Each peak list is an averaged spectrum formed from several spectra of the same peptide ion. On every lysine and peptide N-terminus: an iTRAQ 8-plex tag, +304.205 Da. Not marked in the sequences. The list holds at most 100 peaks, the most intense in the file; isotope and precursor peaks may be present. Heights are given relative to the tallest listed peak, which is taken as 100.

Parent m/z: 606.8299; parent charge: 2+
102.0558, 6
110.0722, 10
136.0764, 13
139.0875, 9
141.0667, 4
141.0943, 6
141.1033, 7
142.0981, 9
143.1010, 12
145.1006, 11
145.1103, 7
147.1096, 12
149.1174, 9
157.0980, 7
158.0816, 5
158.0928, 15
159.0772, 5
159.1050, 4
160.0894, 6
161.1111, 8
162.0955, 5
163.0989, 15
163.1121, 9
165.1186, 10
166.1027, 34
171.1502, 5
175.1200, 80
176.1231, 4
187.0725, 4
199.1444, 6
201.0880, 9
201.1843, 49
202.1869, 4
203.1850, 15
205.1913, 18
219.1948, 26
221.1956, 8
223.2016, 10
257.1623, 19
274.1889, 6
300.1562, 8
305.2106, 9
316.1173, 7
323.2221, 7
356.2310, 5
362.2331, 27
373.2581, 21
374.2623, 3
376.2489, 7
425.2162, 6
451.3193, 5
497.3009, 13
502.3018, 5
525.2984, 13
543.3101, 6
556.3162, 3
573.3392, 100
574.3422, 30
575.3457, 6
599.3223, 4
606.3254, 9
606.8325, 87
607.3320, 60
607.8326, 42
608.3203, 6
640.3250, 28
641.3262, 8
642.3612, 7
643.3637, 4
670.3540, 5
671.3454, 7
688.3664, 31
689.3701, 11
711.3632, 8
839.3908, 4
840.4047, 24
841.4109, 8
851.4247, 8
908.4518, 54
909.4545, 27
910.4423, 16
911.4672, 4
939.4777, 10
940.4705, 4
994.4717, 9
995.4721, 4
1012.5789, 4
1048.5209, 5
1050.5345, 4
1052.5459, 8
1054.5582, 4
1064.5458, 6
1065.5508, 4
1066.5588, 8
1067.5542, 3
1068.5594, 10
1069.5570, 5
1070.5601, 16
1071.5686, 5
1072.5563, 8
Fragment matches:
  102.06 Imm-E
  136.08 Imm-Y
  158.09 y1-NH3+
  159.08 internal N(deam)A-CO
  171.15 internal VV-CO
  175.12 y1+
  176.12 y1+ 13C
  187.07 internal N(deam)A
  199.14 internal VV
  201.09 internal AE
  257.16 y2-NH3+
  274.19 y2+
  300.16 internal AEV
  305.21 cleaved tag
  316.12 internal N(deam)AE
  356.23 y3-NH3+
  362.23 b1+
  373.26 y3+
  374.26 y3+ 13C
  497.30 a2+
  502.30 y4+
  525.30 b2+
  556.32 y5-NH3+
  573.34 y5+
  574.34 y5+ 13C
  575.35 y5+ 13C2
  606.83 parent++
  607.33 parent++ 13C
  607.83 parent++ 13C2
  640.33 b3+
  641.33 b3+ 13C
  670.35 y6-H2O+
  671.35 y6-NH3+
  688.37 y6+
  689.37 y6+ 13C
  711.36 b4+
  840.40 b5+
  841.41 b5+ 13C
  851.42 y7+
  939.48 b6+
  940.47 b6+ 13C
Call: GYN(deam)AEVVR
Estimated probability: 99%
Not ruled out: none close
Modifications: deamidation on N3
Chemical formula: C46[13C]7H85N14[15N]O17
Bond coverage: 7 of 7
Residues the ladder does not order: none

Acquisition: Derived from Escherichia coli. Ions fragmented via HCD.